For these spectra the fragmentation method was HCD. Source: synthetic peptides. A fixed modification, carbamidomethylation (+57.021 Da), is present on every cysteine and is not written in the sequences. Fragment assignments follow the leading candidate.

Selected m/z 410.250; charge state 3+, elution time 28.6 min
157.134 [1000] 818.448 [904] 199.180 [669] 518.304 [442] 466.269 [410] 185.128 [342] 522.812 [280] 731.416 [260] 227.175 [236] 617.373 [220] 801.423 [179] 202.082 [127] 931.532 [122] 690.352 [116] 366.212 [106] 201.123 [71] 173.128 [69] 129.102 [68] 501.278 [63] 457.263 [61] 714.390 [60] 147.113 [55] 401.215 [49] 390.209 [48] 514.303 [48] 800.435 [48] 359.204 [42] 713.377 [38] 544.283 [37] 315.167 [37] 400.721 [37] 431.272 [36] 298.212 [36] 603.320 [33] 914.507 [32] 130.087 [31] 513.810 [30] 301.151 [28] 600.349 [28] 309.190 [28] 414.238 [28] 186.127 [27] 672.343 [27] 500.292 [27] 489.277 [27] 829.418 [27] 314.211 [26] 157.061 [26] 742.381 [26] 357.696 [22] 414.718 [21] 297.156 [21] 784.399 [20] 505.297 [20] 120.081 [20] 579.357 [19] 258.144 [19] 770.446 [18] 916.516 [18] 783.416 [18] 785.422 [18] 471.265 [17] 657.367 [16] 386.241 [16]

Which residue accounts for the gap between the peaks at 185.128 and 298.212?
The step is 113.084; leucine or isoleucine (L/I) has residue mass 113.084 and matches it.

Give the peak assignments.
147.11 y(1), 431.27 y(3), 518.30 y(4), 617.37 y(5), 309.19 y(5)²⁺, 731.42 y(6), 366.21 y(6)²⁺, 818.45 y(7), 931.53 y(8), 466.27 y(8)²⁺, 522.81 y(9)²⁺, 579.36 y(10)²⁺, 185.13 b(2), 298.21 b(3), 129.10 y(1)-H2O, 130.09 y(1)-NH3, 258.14 y(2)-NH3, 500.29 y(4)-H2O, 501.28 y(4)-NH3, 600.35 y(5)-NH3, 714.39 y(6)-NH3, 357.70 y(6)-NH3²⁺, 800.44 y(7)-H2O, 801.42 y(7)-NH3, 400.72 y(7)-H2O²⁺, 401.22 y(7)-NH3²⁺, 914.51 y(8)-NH3, 457.26 y(8)-H2O²⁺, 513.81 y(9)-H2O²⁺, 514.30 y(9)-NH3²⁺, 157.13 a(2), 173.13 int. LS-CO, 199.18 int. LL-CO, 201.12 int. LS, 202.08 int. SN, 227.18 int. LL, 297.16 int. LSN-H2O, 301.15 int. SNV, 315.17 int. LSN, 471.27 int. VSRQ

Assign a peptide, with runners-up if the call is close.
ALLLSNVSRQK
Confidence: 0.99

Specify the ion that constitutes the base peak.
What appears at m/z 157.134 is a(2), namely the first 2 residues (AL), charge 1+, minus CO.

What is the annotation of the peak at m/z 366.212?
m/z 366.212 represents y(6)²⁺, namely the last 6 residues (NVSRQK), charge 2+.

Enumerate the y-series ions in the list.
y1, y3, y4, y5, y6, y7, y8, y9 and y10.

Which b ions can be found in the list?
b2 and b3.